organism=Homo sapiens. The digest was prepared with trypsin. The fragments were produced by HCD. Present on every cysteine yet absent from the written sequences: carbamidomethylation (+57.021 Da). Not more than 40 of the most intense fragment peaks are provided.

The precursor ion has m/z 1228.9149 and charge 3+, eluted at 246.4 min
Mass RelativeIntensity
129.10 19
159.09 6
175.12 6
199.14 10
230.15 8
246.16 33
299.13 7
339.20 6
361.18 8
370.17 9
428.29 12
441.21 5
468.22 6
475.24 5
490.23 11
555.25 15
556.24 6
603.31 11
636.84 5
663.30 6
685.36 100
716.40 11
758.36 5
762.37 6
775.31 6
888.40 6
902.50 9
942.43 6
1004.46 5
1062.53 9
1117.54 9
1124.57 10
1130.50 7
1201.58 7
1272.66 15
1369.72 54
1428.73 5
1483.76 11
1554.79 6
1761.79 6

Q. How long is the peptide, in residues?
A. It has 33 residues.

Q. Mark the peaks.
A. 175.12 y1 +R, 246.16 y2 +A, 361.18 y3 +D, 490.23 y4 +E, 603.31 y5 +L, 716.40 y6 +L, 902.50 y8 +SV, 1062.53 y9 +C, 1272.66 y11 +PL, 636.84 y11(2+), 1369.72 y12 +P, 685.36 y12(2+), 1483.76 y13 +N, 1554.79 y14 +A, 230.15 b2 +TK, 1004.46 b9, 1117.54 b10 +I, 1761.79 b15, 299.13 PSN internal, 370.17 PSNA internal, 441.21 PSNAA internal, 555.25 PSNAAN internal, 159.09 imm W

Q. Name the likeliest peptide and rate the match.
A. TKPGCSMLEIWDVEDPSNAANPPLCSVLLEDAR, very strong